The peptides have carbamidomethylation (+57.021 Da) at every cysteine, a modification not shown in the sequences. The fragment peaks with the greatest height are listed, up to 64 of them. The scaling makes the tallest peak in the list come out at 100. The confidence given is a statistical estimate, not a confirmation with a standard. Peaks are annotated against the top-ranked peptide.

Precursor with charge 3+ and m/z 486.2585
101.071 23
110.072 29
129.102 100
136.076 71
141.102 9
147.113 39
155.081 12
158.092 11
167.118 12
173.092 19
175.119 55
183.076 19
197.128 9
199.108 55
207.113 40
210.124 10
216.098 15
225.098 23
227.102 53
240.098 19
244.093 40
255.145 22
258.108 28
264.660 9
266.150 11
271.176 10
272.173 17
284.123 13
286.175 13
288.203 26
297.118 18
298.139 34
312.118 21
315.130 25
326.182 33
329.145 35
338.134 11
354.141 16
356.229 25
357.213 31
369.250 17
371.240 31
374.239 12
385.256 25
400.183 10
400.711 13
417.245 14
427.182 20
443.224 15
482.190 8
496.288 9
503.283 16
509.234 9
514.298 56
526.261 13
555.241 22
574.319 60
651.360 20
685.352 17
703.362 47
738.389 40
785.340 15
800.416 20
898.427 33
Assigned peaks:
| m/z | ion |
|---|---|
| 147.113 | y1 |
| 374.239 | y3 |
| 503.283 | y4 |
| 574.319 | y5 |
| 703.362 | y6 |
| 800.416 | y7 |
| 400.711 | y7++ |
| 356.229 | b3 |
| 129.102 | y1-H2O |
| 357.213 | y3-NH3 |
| 685.352 | y6-H2O |
| 101.071 | Q immonium |
Suggested sequence: LKNEATPEAEQVK, near certain, 99%
Elemental formula: C62H105N17O23
Monoisotopic mass: 1455.7569 Da
Precursor mass error: -2.2 ppm
Matched intensity: 25%
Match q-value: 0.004
Protein: Protein ZEO1 (ZEO1, Q08245)
Species: Saccharomyces cerevisiae
Neutral mass: 1455.754 Da
Stretches of unproven order: L1-N3, E4-T6, Q11-V12

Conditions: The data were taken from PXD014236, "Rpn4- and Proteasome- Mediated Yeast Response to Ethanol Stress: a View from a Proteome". The sample was taken from Saccharomyces cerevisiae. Baker's yeast strains (wild type, RPN4 deletion, and reduced-proteasome PRE1 promoter mutant) were exposed briefly to ethanol. The proteomes were compared to see how the ubiquitin-proteasome system and Rpn4 shape the ethanol stress response. Experimental condition: medium: YPD. The proteins had been digested by trypsin. Instrument for these spectra: Q Exactive HF.